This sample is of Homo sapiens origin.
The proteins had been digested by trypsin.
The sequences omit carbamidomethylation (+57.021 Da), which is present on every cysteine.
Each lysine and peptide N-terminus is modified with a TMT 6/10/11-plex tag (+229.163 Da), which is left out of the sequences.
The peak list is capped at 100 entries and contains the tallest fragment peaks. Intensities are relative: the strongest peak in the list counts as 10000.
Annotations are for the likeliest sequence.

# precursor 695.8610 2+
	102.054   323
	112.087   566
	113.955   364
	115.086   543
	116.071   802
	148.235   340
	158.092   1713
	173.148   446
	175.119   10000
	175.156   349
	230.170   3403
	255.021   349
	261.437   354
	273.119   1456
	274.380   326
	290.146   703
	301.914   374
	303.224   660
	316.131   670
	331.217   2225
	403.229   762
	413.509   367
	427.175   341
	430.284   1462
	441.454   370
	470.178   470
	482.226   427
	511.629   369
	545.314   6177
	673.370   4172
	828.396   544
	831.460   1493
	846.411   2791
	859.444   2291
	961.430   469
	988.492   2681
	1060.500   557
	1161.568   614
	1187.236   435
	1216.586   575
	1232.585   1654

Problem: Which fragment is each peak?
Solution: y1 (175.12); y2 (290.15); y3 (403.23); y6 (846.41); y7 (961.43); y8 (1060.50); b1 (331.22); b2 (430.28); b3 (545.31); b4 (673.37); b5 (859.44); b6 (988.49); b8 (1216.59); y1-NH3 (158.09); y2-NH3 (273.12); y6-H2O (828.40); a1 (303.22); a5 (831.46); internal WE (316.13); immonium E (102.05); immonium R-NH3 (112.09); whole tag (230.17)

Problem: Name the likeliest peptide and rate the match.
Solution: TVDQWEIDR [99%]

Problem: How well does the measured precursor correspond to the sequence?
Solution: Error -1.2 ppm vs. calculated m/z 695.8618.

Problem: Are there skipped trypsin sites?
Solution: There are none.

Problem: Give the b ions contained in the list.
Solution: b1, b2, b3, b4, b5, b6 and b8.

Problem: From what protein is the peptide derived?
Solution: Tyrosine-protein kinase FRK (FRK, P42685), residues 223 to 231.